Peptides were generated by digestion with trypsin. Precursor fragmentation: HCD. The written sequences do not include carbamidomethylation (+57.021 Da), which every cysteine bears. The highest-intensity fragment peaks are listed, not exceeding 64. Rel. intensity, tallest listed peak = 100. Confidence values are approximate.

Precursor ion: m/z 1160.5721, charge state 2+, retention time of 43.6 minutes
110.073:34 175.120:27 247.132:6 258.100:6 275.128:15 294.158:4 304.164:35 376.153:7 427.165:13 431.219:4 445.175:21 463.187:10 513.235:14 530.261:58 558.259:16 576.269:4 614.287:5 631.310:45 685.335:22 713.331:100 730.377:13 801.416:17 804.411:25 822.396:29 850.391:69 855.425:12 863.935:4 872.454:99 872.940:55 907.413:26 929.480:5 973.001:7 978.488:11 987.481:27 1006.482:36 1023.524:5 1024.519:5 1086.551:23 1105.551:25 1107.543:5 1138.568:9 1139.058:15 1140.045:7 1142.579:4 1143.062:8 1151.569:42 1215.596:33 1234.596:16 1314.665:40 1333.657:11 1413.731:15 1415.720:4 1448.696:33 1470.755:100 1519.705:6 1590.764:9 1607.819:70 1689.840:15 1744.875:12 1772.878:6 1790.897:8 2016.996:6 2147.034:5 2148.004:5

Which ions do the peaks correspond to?
- 175.12: y1+
- 304.16: y2+
- 530.26: y4+
- 631.31: y5+
- 730.38: y6+
- 801.42: y7+
- 872.45: y8+
- 987.48: y9+
- 1086.55: y10+
- 1215.60: y11+
- 1314.67: y12+
- 1413.73: y13+
- 1470.76: y14+
- 1607.82: y15+
- 804.41: y15++
- 1744.88: y16+
- 872.94: y16++
- 929.48: y17++
- 973.00: y18++
- 1023.52: y19++
- 376.15: b3+
- 463.19: b4+
- 576.27: b5+
- 713.33: b6+
- 850.39: b7+
- 907.41: b8+
- 1006.48: b9+
- 1105.55: b10+
- 1234.60: b11+
- 1333.66: b12+
- 1448.70: b13+
- 1590.76: b15+
- 1689.84: b16+
- 1790.90: b17+
- 2017.00: b19+
- 513.24: y4-NH3+
- 614.29: y5-NH3+
- 855.43: y8-NH3+
- 863.94: y16-H2O++
- 445.18: b4-H2O+
- 558.26: b5-H2O+
- 1772.88: b17-H2O+
- 685.34: a6+
- 822.40: a7+
- 978.49: a9+
- 1151.57: p-H2O++
- 247.13: internal HH-CO
- 275.13: internal HH
- 294.16: internal HGV
- 431.22: internal HHGV
- 110.07: imm. H

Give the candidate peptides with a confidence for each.
- [-17.0265]-QYTSIHHGVVEVDAAVTPEER (near certain, 99%)

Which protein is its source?
Amyloid-beta precursor protein (APP, P05067), residues 727 to 747.